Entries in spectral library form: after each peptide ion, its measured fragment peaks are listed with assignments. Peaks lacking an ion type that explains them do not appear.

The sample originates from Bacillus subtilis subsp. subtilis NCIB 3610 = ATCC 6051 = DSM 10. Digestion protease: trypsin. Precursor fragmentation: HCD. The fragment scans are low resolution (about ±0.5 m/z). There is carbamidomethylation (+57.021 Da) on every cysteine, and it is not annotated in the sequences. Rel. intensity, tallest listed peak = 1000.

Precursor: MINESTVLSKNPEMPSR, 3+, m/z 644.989
1) 217.18|1000 = a2+
2) 244.12|166 = y2-H2O+
3) 359.10|335 = y3+ or b3+
4) 488.10|141 = b4+ or b9++
5) 490.12|186 = y4+
6) 523.49|119 = y9++
7) 580.07|127 = y10++
8) 638.99|110 = precursor-H2O+++
9) 671.32|417 = y12-H2O++ or y12-NH3++
10) 716.27|465 = y6+
11) 717.33|96 = y6+ isotope
12) 723.58|117 = y13++
13) 830.38|340 = y7+
14) 831.37|85 = y7+ isotope
15) 845.09|343 = y15++
16) 958.34|161 = y8+
17) 1045.47|277 = y9+
18) 1158.55|216 = y10+
Posterior probability: 0.99